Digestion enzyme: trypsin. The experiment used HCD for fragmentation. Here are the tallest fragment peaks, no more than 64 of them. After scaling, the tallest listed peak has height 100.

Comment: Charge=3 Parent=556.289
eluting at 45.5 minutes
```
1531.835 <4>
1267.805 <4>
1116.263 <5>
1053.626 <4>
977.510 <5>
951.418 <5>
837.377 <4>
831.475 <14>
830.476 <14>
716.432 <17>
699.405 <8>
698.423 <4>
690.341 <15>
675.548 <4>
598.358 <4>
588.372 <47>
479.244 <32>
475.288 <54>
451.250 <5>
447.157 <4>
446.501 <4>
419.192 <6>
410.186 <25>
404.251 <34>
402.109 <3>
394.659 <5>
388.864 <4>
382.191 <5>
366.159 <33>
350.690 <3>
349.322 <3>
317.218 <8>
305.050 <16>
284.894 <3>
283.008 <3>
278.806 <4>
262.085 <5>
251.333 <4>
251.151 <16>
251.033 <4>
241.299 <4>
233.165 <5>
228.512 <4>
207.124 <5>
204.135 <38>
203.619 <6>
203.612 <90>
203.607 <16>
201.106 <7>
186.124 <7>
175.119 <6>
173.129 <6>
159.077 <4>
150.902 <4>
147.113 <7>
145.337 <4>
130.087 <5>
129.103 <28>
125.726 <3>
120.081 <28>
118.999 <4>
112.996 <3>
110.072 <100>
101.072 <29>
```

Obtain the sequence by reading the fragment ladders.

Precursor neutral mass is 1665.845 Da (m/z 556.289, charge state 3+).

y ladder (C-terminus first), start = water + proton (19.018):
y1 147.113: +128.095 = K
y2 204.135: +57.022 = G
y3 317.218: +113.083 = L/I
y4 404.251: +87.033 = S
y5 475.288: +71.037 = A
y6 588.372: +113.084 = L/I
y7 716.432: +128.060 = Q
y8 830.476: +114.044 = N
y9 977.510: +147.034 = M(+15.99)
Last y ion to whole peptide (MH+): 689.34 = a gap of unknown composition

The b ions, taken from the N-terminus, build up from a proton (1.007):
b? 366.159: +365.152 = a gap of unknown composition
b? 479.244: +113.085 = L/I
b? 690.341: +211.097 = a gap that could be N + P
b? 837.377: +147.036 = M(+15.99)
b? 951.418: +114.041 = N

So far the sequence reads (365.152 Da)L(211.097 Da)M(+15.99)NQLASLGK, with masses in place of the unread parts. Read L as L or I.

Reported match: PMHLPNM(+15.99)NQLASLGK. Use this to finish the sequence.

Gap 365.152 -> PMH (365.152)
Gap 211.097 -> PN (211.096)
The whole peptide comes to 1665.833 Da, against 1665.845 measured.

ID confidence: 99%
Explained peaks:
| m/z | ion |
|---|---|
| 110.072 | immonium H |
| 475.288 | y5 |
| 588.372 | y6 |
| 204.135 | y2 |
| 404.251 | y4 |
| 366.159 | b3 |
| 479.244 | b4 |
| 101.072 | immonium Q |
| 129.103 | y1-H2O |
| 410.186 | b7-H2O++ |
| 716.432 | y7 |
| 251.151 | int HL |
| 690.341 | b6 |
| 831.475 | y8 13C |
| 830.476 | y8 |
| 699.405 | y7-NH3 |
| 317.218 | y3 |
| 147.113 | y1 |
| 201.106 | a2 |
| 186.124 | y2-H2O |
| 419.192 | b7++ |
| 382.191 | int MHL |
| 130.087 | y1-NH3 |
| 451.250 | a4 |
| 977.510 | y9 |
| 262.085 | int NM(+15.99) |
| 951.418 | b8 |
| 837.377 | b7 |
| 698.423 | y7-H2O |
| 159.077 | int AS |